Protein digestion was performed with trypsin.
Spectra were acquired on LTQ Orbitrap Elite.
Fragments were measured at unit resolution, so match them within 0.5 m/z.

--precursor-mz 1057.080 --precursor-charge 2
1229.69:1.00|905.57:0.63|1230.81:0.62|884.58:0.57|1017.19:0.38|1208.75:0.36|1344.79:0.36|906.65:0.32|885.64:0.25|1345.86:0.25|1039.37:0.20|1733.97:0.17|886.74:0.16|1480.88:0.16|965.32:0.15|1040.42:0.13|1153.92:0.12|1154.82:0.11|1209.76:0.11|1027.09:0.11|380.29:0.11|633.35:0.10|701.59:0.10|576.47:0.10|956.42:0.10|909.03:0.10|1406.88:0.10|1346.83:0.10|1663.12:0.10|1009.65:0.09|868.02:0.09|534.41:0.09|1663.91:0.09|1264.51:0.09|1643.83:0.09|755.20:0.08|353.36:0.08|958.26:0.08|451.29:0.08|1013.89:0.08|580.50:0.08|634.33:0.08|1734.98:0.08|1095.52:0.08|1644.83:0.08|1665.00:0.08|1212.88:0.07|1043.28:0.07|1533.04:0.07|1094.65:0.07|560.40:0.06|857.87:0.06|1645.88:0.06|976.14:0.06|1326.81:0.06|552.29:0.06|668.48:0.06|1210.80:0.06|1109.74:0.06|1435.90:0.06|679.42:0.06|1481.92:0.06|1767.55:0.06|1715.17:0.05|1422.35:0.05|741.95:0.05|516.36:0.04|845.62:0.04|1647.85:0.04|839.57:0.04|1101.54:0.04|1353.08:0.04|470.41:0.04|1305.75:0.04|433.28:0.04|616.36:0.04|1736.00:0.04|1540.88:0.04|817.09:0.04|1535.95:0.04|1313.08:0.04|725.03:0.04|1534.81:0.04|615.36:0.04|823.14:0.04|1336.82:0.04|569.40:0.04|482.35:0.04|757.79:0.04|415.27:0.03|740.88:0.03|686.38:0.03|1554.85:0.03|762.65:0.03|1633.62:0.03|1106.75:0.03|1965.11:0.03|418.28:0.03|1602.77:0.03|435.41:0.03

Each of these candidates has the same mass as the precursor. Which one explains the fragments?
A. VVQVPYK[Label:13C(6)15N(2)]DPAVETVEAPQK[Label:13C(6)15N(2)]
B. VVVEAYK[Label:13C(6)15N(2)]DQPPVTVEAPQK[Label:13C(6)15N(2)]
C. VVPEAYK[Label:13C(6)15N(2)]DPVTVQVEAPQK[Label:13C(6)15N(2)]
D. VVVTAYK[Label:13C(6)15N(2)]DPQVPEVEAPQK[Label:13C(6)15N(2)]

D, that is, VVVTAYK[Label:13C(6)15N(2)]DPQVPEVEAPQK[Label:13C(6)15N(2)]. The matched b and y ions number 9 for A, 10 for B, 10 for C and 22 for D.

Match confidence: confident
Peak identities:
ion	m/z
y3+	380.29
y4-H2O+	433.28
y4+	451.29
b5+	470.41
y5+	580.50
b6-NH3+	616.36
b6+	633.35
y6+	679.42
b8+	884.58
b8+ 13C	885.64
y8+	905.57
y8+ 13C	906.65
y17++	958.26
b10+	1109.74
b11+	1208.75
b11+ 13C	1209.76
y11+	1229.69
y11+ 13C	1230.81
b12+	1305.75
y12-H2O+	1326.81
y12+	1344.79
y12+ 13C	1345.86
a13+	1406.88
y13+	1480.88
y13+ 13C	1481.92
y14+	1643.83
y14+ 13C	1644.83
b16+	1733.97
b16+ 13C	1734.98